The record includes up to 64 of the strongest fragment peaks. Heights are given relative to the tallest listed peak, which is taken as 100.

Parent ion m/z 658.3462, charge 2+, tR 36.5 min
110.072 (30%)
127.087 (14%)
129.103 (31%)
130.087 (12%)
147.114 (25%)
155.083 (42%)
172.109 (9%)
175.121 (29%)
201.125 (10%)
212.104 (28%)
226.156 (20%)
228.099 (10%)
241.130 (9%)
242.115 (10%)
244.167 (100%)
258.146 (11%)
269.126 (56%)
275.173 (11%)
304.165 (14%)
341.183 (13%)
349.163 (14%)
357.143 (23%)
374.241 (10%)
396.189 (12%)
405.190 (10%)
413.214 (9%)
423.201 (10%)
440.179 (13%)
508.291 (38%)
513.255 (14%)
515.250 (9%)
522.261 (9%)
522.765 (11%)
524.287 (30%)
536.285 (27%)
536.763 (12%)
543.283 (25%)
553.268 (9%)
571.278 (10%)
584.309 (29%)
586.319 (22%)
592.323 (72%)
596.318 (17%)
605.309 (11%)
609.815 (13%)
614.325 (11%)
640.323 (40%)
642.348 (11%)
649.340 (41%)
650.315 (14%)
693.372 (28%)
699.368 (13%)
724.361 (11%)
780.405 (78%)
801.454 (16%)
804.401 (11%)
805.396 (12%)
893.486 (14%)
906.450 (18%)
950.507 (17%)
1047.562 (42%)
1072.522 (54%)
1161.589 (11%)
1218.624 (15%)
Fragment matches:
| m/z | ion |
|---|---|
| 147.114 | y1 |
| 244.167 | y2 |
| 592.323 | y6 |
| 693.372 | y7 |
| 780.405 | y8 |
| 893.486 | y9 |
| 950.507 | y10 |
| 1047.562 | y11 |
| 524.287 | y11++ |
| 1218.624 | y14 |
| 609.815 | y14++ |
| 155.083 | b2 |
| 212.104 | b3 |
| 269.126 | b4 |
| 423.201 | b6 |
| 536.285 | b7 |
| 724.361 | b9 |
| 1072.522 | b13 |
| 536.763 | b13++ |
| 129.103 | y1-H2O |
| 130.087 | y1-NH3 |
| 226.156 | y2-H2O |
| 405.190 | b6-H2O |
| 605.309 | b8-H2O |
| 127.087 | a2 |
| 241.130 | a4 |
| 508.291 | a7 |
| 649.340 | precursor-H2O++ |
| 201.125 | internal LS |
| 258.146 | internal GLS |
| 349.163 | internal PGGH |
| 110.072 | imm(H) |
ID: PGGGPGLSTPGGHPK - almost certain, 99%
Molecular formula: C57H90N18O18 | Error: +7.4 ppm | Protein's organism: Homo sapiens

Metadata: Taxonomy: Homo sapiens. Conditions of this sample: method: Q Exactive, LC-MS/MS. The sample was digested using trypsin. Fragmentation technique: HCD.